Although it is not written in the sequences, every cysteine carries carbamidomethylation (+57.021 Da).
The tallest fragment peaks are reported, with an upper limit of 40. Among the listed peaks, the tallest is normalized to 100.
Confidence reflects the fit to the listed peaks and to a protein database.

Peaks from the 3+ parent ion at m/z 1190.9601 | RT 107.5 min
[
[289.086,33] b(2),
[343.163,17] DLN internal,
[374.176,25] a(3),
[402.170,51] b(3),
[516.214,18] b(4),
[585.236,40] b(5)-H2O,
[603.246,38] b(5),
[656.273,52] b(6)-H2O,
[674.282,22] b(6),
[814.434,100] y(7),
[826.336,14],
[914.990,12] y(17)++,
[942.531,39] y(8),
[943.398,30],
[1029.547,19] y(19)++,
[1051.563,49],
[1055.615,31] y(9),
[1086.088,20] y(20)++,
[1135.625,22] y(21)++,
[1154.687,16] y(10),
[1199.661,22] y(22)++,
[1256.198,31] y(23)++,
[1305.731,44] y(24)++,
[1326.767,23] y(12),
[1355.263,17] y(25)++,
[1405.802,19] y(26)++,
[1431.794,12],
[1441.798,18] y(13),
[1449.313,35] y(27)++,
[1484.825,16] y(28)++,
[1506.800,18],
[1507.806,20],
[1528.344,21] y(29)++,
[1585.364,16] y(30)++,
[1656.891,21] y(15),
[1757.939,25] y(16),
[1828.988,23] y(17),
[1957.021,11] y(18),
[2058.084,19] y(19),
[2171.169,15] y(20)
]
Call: [Acetyl]-MDLNSASTVVLQVLTQATSQDTAVLKPAEEQLK
Reliability: almost certain, 99%
Intensity explained: 87% | Protein match: Importin-11 (IPO11, Q9UI26) | Species: Homo sapiens | Residues whose order the peaks leave open: M1-D2, S19-Q20, T22-A23, P27-K33

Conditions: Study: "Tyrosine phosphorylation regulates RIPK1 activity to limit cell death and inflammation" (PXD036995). The sample under study is from Homo sapiens. The proteins underwent trypsin digestion. Mass spectrometer Orbitrap Fusion, fragmentation HCD.